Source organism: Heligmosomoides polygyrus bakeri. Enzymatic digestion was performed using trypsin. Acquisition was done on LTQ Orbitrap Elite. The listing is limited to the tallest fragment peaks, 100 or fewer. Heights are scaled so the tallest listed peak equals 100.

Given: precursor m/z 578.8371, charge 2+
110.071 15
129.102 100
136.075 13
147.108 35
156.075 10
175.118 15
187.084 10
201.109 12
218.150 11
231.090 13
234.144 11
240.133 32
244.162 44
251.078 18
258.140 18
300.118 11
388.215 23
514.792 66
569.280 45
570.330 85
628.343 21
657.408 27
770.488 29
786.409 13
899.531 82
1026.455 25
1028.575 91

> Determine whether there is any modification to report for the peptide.
None to report.

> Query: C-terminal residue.
Residue: lysine (K).

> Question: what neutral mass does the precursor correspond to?
The value is 1155.660 Da, the product of (m/z − 1.00728) and 2.

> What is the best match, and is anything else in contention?
KEELLRPGSK
Confidence in the match: firm

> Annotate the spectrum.
ion	m/z
y2	234.144
y4	388.215
y6	657.408
y7	770.488
y8	899.531
y9	1028.575
y9^2	514.792
b2	258.140
y1-18	129.102
b2-18	240.133
precursor-17^2	570.330

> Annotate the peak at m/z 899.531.
The annotation at m/z 899.531 is y8, which stands for the last 8 residues (ELLRPGSK), charge 1+.

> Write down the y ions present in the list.
y2, y4, y6, y7, y8 and y9.